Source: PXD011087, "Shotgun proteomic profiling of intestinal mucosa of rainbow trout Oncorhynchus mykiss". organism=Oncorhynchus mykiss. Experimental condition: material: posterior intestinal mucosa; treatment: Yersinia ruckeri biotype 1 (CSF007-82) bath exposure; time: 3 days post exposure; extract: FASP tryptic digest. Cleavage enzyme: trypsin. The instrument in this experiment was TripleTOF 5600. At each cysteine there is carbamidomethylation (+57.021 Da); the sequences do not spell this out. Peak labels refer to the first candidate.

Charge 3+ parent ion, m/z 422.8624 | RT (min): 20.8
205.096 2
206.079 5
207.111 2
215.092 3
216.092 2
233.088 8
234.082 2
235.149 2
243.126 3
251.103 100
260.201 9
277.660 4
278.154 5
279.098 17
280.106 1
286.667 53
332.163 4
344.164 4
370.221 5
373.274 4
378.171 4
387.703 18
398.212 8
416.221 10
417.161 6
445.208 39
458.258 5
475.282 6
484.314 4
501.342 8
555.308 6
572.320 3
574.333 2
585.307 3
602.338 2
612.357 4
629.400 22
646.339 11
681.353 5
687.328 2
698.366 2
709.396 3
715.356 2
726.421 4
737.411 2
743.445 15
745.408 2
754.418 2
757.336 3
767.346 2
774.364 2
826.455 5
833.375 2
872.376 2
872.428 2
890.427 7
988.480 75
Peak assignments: y4 (475.282); y5 +P (572.320); y5(2+) (286.667); y7(2+) +SD (387.703); y8(2+) +D (445.208); y9 +V (988.480); b2 +DY (279.098); b3 +V (378.171); y5-NH3 (555.308); y5-H2O(2+) (277.660); y5-NH3(2+) (278.154); y8-NH3 (872.376); a2 (251.103); int(PSGR) (398.212); int(VDSD) (417.161)
Possible identities:
1) DYVDSDPSGRR, probability 0.99
Precursor mass error: +1.4 ppm | Intensity explained: 65% | Cleavages seen: 5 of 10 | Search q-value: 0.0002 | Order taken from the database: D1-Y2, S5-D6, S8-R11